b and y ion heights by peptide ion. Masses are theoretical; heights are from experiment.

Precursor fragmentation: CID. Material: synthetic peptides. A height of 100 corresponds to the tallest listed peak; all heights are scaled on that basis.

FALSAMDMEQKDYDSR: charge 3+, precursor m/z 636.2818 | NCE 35
219.11  11 (b2)
262.15  7 (y2)
332.20  4 (b3)
377.18  2 (y3)
419.23  2 (b4)
456.21  1 (y7^2)
490.27  2 (b5)
540.24  2 (y4)
586.26  3 (y9^2)
621.31  2 (b6)
626.79  5 (b11^2)
655.27  2 (y5)
684.30  3 (b12^2)
709.29  21 (y11^2)
736.33  1 (b7)
744.81  25 (y12^2)
765.83  1 (b13^2)
788.32  65 (y13^2)
823.35  10 (b14^2)
844.87  100 (y14^2)
880.38  12 (y15^2)

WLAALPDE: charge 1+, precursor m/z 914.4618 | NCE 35
300.17  3 (b2)
360.14  16 (y3)
371.21  7 (b3)
442.24  20 (b4)
473.22  9 (y4)
544.26  3 (y5)
555.33  100 (b5)
615.30  6 (y6)
652.38  3 (b6)
767.41  5 (b7)

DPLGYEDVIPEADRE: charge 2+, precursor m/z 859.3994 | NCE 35
304.16  2 (y2)
326.17  3 (b3)
383.19  3 (b4)
419.19  1 (y3)
490.23  4 (y4)
546.26  8 (b5)
619.27  3 (y5)
668.31  1 (y11^2)
675.30  7 (b6)
716.32  100 (y6)
753.36  14 (y13^2)
785.87  14 (b14^2)
790.33  7 (b7)
801.89  5 (y14^2)
829.41  30 (y7)
889.39  20 (b8)
928.47  5 (y8)
1002.48  70 (b9)
1043.50  7 (y9)
1172.54  12 (y10)
1228.57  2 (b11)
1299.61  2 (b12)
1335.61  4 (y11)
1392.63  8 (y12)
1414.64  2 (b13)

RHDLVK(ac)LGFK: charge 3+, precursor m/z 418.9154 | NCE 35
147.11  6 (y1)
205.10  25 (b3^2)
232.65  5 (y4^2)
261.64  44 (b4^2)
294.18  19 (y2)
311.18  26 (b5^2)
317.70  29 (y5^2)
351.20  39 (y3)
367.23  26 (y6^2)
396.23  88 (b6^2)
409.19  51 (b3)
452.77  17 (b7^2)
464.29  62 (y4)
481.29  16 (y8^2)
522.28  61 (b4)
554.82  8 (b9^2)
621.35  23 (b5)
634.39  100 (y5)
733.46  40 (y6)
791.45  5 (b6)
846.54  9 (y7)
961.56  3 (b8)

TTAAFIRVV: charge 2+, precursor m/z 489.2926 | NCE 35
203.10  27 (b2)
217.15  13 (y2)
274.14  13 (b3)
317.21  10 (y5^2)
345.18  32 (b4)
352.73  4 (y6^2)
373.26  39 (y3)
381.22  21 (b7^2)
388.24  13 (y7^2)
430.75  42 (b8^2)
438.77  3 (y8^2)
492.25  6 (b5)
605.33  13 (b6)
633.41  90 (y5)
704.45  48 (y6)
761.43  28 (b7)
775.48  100 (y7)
860.50  18 (b8)

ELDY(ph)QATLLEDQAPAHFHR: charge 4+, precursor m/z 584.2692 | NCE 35
175.12  1 (y1)
199.44  7 (y4^3)
230.13  1 (y3^2)
243.13  4 (b2)
255.47  1 (y6^3)
298.66  1 (y4^2)
321.84  7 (y8^3)
334.17  1 (y5^2)
358.16  5 (b3)
360.18  3 (y9^3)
382.70  6 (y6^2)
403.19  4 (y10^3)
418.22  5 (y7^2)
440.89  27 (y11^3)
478.58  20 (y12^3)
482.25  8 (y8^2)
512.26  16 (y13^3)
535.94  11 (y14^3)
539.76  53 (y9^2)
578.63  10 (y15^3)
596.31  3 (y4)
601.19  4 (b4)
604.28  100 (y10^2)
659.64  4 (y16^3)
660.83  43 (y11^2)
667.34  4 (y5)
697.98  6 (y17^3)
717.37  26 (y12^2)
720.65  4 (b18^3)
729.25  3 (b5)
735.68  4 (y18^3)
764.40  3 (y6)
767.89  6 (y13^2)
800.29  6 (b6)
803.41  4 (y14^2)
835.43  1 (y7)
867.44  2 (y15^2)
901.33  7 (b7)
963.49  1 (y8)
1011.95  1 (b17^2)
1014.42  12 (b8)